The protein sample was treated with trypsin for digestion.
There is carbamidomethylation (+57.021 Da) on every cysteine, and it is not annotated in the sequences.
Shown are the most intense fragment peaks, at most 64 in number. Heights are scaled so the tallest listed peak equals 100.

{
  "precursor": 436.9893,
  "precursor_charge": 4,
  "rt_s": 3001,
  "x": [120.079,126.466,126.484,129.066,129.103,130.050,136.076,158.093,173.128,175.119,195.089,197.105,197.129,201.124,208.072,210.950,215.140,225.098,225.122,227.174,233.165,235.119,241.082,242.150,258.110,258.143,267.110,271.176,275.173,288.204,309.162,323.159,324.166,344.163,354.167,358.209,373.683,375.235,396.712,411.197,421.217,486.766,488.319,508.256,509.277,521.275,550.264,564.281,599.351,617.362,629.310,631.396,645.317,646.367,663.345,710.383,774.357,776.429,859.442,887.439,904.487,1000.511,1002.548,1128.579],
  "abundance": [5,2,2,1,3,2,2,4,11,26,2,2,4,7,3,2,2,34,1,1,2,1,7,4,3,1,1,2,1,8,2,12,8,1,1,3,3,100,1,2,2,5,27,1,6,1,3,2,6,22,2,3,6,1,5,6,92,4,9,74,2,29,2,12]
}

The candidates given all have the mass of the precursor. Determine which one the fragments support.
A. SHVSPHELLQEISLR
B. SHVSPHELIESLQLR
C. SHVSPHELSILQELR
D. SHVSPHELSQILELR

SHVSPHELLQEISLR, option A. Count the b and y ions that match: 16 for A, 11 for B, 10 for C and 10 for D.

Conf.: 99%
Annotation: 158.093: y1-17; 173.128: int. IS-28; 175.119: y1; 197.105: a2; 201.124: int. IS; 225.098: b2; 227.174: int. LL; 235.119: int. PH; 242.150: int. LQ; 258.110: int. QE; 267.110: int. HE; 271.176: y2-17; 288.204: y2; 323.159: b6^2; 324.166: b3; 358.209: y3-17; 375.235: y3; 411.197: b4; 421.217: int. HVSP; 488.319: y4; 508.256: b5; 599.351: y5-18; 617.362: y5; 629.310: b11^2; 645.317: b6; 774.357: b7; 859.442: a8; 887.439: b8; 1000.511: b9; 1128.579: b10